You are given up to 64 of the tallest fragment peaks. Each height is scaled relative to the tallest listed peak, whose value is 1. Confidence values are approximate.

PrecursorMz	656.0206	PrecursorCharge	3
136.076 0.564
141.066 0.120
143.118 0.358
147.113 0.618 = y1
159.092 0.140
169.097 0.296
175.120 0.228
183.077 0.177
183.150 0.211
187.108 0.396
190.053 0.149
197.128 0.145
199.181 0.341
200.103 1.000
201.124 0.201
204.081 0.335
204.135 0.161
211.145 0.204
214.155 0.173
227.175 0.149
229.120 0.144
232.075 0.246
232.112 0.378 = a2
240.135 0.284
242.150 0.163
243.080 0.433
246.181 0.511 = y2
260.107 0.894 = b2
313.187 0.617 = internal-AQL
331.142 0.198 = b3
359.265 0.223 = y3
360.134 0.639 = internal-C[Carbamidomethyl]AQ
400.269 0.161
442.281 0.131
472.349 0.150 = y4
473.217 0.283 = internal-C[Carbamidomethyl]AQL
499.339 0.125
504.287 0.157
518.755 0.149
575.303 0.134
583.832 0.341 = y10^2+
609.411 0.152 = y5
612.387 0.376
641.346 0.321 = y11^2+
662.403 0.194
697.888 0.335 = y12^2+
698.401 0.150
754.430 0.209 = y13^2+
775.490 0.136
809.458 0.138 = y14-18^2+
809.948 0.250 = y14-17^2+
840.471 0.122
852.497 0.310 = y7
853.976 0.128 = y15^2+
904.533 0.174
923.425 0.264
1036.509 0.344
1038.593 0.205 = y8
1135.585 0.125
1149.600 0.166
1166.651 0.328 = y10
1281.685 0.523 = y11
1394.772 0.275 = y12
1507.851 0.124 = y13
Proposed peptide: VC[Carbamidomethyl]AQLIDGAK[Carboxymethyl]NEHLIVK
Probability: 0.75
Alternatives: none in contention

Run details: The study covers Caenorhabditis elegans and Homo sapiens. Digested with trypsin. How were the spectra acquired? On Q Exactive HF, using HCD.